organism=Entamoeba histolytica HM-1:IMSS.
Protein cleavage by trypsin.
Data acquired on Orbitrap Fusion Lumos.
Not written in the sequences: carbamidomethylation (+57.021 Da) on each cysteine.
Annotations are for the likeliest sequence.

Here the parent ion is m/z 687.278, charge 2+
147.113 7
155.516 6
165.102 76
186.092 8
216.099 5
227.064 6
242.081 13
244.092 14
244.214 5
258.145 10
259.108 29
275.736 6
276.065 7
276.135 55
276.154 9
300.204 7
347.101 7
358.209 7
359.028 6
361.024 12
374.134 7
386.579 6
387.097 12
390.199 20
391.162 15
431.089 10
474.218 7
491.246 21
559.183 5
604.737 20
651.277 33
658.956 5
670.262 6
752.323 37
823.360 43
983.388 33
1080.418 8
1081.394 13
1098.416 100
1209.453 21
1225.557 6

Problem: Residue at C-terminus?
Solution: K, lysine.

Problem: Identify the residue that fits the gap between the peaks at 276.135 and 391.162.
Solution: Measured gap 115.027 versus residue mass 115.027: a match to aspartate (D).

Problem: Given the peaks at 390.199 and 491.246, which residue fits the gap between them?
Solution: The spacing of 101.047 matches threonine (T), whose residue mass is 101.048.

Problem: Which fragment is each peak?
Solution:
y1	147.113
y2	276.154
y3	390.199
y4	491.246
y5	651.277
y6	752.323
y7	823.360
y8	983.388
b2	276.135
b3	391.162
b9	1098.416
y2-H2O	258.145
y4-NH3	474.218
y9-H2O	1080.418
y9-NH3	1081.394
y10-H2O 2+	604.737
b2-NH3	259.108
b3-NH3	374.134
internal TN	216.099
internal QD	244.092
internal DC	276.065
internal DCA	347.101

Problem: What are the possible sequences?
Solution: FQDCATCTNEK
Reliability: 99%

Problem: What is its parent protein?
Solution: CXXC-rich protein (EHI_111990, C4M7I1), residues 442 to 452.